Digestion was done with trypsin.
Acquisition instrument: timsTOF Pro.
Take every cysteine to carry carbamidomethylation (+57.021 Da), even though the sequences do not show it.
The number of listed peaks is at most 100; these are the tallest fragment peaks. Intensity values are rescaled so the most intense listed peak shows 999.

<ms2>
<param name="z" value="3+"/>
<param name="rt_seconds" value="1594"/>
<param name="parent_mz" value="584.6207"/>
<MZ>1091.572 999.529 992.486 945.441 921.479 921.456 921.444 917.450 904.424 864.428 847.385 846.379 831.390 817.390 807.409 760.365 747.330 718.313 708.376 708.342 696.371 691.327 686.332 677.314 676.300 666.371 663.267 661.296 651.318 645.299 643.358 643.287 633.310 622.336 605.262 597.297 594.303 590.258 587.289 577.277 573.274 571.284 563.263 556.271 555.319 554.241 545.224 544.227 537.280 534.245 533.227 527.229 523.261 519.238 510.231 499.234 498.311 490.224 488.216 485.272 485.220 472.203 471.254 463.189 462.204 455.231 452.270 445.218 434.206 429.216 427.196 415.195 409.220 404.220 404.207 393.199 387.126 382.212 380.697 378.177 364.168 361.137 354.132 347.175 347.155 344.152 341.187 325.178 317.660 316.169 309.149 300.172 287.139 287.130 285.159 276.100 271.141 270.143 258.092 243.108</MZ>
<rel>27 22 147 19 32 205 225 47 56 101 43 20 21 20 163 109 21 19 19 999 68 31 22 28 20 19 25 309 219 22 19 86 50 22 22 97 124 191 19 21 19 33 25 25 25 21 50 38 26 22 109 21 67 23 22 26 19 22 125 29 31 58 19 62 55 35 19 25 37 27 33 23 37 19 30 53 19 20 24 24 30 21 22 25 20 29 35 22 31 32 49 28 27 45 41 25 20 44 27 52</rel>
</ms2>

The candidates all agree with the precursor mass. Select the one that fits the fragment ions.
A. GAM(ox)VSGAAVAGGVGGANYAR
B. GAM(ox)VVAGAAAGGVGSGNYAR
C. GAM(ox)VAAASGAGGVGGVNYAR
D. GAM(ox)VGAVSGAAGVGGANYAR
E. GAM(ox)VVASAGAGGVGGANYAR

A, i.e. GAM(ox)VSGAAVAGGVGGANYAR.

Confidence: 99%
Peaks accounted for: 409.22: y3, 523.26: y4, 594.30: y5, 651.32: y6, 708.34: y7, 807.41: y8, 404.21: y8^2, 864.43: y9, 921.46: y10, 992.49: y11, 276.10: b3, 462.20: b5, 590.26: b7, 661.30: b8, 760.37: b9, 831.39: b10, 945.44: b12, 577.28: y5-NH3, 904.42: y10-NH3, 258.09: b3-H2O, 597.30: b8-CH4SO, 643.29: b8-H2O, 434.21: a5, 917.45: a12, 243.11: int GAN, 271.14: int GGVG